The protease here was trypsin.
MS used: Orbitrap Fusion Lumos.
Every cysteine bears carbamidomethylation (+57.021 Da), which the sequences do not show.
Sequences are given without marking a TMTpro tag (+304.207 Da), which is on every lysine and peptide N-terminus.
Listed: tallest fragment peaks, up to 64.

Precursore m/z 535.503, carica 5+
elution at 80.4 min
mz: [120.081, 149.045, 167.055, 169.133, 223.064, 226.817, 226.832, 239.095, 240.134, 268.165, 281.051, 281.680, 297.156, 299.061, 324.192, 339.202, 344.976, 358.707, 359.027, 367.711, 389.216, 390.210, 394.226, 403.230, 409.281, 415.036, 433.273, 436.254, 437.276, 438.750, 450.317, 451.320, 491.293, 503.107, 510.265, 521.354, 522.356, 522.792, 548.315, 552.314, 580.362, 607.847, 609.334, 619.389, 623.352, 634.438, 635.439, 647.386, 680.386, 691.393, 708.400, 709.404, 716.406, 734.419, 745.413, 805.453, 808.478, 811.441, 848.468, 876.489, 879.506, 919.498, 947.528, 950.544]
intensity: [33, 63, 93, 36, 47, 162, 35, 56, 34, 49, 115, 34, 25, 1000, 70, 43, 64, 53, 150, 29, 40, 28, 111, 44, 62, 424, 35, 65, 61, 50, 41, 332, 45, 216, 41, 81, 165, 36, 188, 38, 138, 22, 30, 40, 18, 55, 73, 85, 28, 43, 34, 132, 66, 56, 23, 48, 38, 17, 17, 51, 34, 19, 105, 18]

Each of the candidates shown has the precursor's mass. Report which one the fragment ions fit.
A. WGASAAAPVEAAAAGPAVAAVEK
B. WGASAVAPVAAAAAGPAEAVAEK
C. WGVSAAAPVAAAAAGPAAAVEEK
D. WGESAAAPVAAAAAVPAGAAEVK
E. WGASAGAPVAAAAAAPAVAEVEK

Option: C; peptide: WGVSAAAPVAAAAAGPAAAVEEK.

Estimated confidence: 0.99
Fragment annotation:
ion	m/z
y1	451.320
y2	580.362
y3	709.404
y4	808.478
y5	879.506
y6	950.544
b1	491.293
b2	548.315
b3	647.386
b4	734.419
b5	805.453
b6	876.489
b7	947.528
y2-H2O++	281.680
y3-H2O	691.393
b4-H2O	716.406
a3	619.389
int(AAP)	240.134
int(APV)	268.165
int(AAGP)	297.156
int(AAPV)	339.202